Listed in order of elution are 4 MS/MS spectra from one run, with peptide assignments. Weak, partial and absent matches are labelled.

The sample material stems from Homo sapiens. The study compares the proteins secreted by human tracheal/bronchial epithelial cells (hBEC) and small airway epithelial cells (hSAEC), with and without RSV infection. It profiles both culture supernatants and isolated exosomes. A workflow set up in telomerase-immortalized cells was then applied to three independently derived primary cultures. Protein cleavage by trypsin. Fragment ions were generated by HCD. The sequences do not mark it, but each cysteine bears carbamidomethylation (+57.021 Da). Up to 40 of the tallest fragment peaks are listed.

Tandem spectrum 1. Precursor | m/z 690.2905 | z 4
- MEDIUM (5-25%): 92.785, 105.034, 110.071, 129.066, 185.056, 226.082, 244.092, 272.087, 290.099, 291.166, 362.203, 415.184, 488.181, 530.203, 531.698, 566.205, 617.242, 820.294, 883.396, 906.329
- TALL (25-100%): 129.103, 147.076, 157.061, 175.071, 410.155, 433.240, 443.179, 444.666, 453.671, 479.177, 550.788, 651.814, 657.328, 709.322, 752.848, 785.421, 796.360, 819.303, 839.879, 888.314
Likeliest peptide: [-17.0265]-QGHHSSSDSSSSSSDSDTDVKSHAAGSK, probability 99%
Theoretical neutral mass: 2757.1346 Da
Labelled peaks: 110.07 -> H immonium, 129.07 -> int(AG), 129.10 -> y1-H2O, 147.08 -> int(SS-CO), 157.06 -> int(SS-H2O), 175.07 -> int(SS), 272.09 -> int(SSD-H2O), 290.10 -> int(SSD), 291.17 -> y3, 362.20 -> y4, 410.16 -> b8^2+, 415.18 -> a4, 433.24 -> y5, 443.18 -> b4, 444.67 -> b9-H2O^2+, 453.67 -> b9^2+, 488.18 -> b10-H2O^2+, 530.20 -> b5, 531.70 -> b11-H2O^2+, 550.79 -> y11^2+, 617.24 -> b6, 651.81 -> y13^2+, 657.33 -> y7, 709.32 -> y14^2+, 752.85 -> y15^2+, 785.42 -> y8, 796.36 -> y16^2+, 819.30 -> b8, 839.88 -> y17^2+, 883.40 -> y18^2+, 888.31 -> b9-H2O, 906.33 -> b9

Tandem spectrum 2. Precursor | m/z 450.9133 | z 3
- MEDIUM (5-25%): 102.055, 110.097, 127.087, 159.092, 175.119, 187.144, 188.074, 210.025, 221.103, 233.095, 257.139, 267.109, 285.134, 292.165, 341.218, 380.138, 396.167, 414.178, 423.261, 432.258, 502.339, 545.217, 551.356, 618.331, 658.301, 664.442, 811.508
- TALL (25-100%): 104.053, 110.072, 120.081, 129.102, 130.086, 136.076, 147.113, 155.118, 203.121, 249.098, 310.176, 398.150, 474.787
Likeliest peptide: [+43.0058]-VMEHFIKLYK, probability 99%
Theoretical neutral mass: 1349.7166 Da
Labelled peaks: 102.06 -> E immonium, 104.05 -> M immonium, 110.07 -> H immonium, 120.08 -> F immonium, 129.10 -> y1-H2O, 130.09 -> y1-NH3, 136.08 -> Y immonium, 147.11 -> y1, 249.10 -> int(EH-H2O), 257.14 -> int(HF-CO), 267.11 -> int(EH), 285.13 -> int(HF), 292.17 -> y2-H2O, 310.18 -> y2, 380.14 -> int(MEH-H2O), 396.17 -> int(EHF-H2O), 398.15 -> int(MEH), 414.18 -> int(EHF), 423.26 -> y3, 474.79 -> y7^2+, 502.34 -> int(FIKL), 545.22 -> int(MEHF), 551.36 -> y4, 664.44 -> y5, 811.51 -> y6

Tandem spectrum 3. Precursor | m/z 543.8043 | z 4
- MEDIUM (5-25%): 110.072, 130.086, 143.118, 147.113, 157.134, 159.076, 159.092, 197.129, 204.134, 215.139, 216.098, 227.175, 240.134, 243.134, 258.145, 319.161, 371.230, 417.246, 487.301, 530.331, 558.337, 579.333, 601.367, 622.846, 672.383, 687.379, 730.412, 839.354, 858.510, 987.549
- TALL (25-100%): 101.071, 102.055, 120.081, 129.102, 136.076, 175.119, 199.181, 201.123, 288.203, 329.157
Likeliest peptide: LKELESQVSGLEKEAIELR as its M+1 isotope, probability 90%
Theoretical neutral mass: 2170.1845 Da
Labelled peaks: 101.07 -> Q immonium, 102.06 -> E immonium, 175.12 -> y1, 240.13 -> int(SGL-H2O), 258.15 -> int(SGL), 288.20 -> y2, 371.23 -> b3, 417.25 -> y3, 530.33 -> y4, 579.33 -> y10^2+, 601.37 -> y5, 622.85 -> y11^2+, 672.38 -> y12^2+, 730.41 -> y6, 858.51 -> y7, 987.55 -> y8

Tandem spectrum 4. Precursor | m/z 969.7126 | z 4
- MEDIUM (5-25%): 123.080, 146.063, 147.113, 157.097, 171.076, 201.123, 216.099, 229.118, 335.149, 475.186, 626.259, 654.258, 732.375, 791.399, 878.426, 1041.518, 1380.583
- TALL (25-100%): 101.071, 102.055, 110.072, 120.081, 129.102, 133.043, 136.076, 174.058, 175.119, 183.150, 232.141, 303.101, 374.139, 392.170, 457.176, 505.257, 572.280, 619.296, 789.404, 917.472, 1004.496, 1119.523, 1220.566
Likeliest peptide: [+43.0058]-MEATLEQHLEDTM[+15.9949]KNPSIVGVLCTDSQGLNLGCR, probability 65%; or [+43.0058]-M[+15.9949]EATLEQHLEDTMKNPSIVGVLCTDSQGLNLGCR, probability 25%
Labelled peaks (first sequence): 101.07 -> Q immonium, 102.06 -> E immonium, 110.07 -> H immonium, 129.10 -> int(VG-CO), 133.04 -> C(cam) immonium, 157.10 -> int(VG), 175.12 -> y1, 201.12 -> int(SI), 216.10 -> int(SQ), 335.15 -> y2, 392.17 -> y3, 505.26 -> y4, 619.30 -> y5, 732.38 -> y6, 789.40 -> y7, 917.47 -> y8, 1004.50 -> y9, 1119.52 -> y10, 1220.57 -> y11, 1380.58 -> y12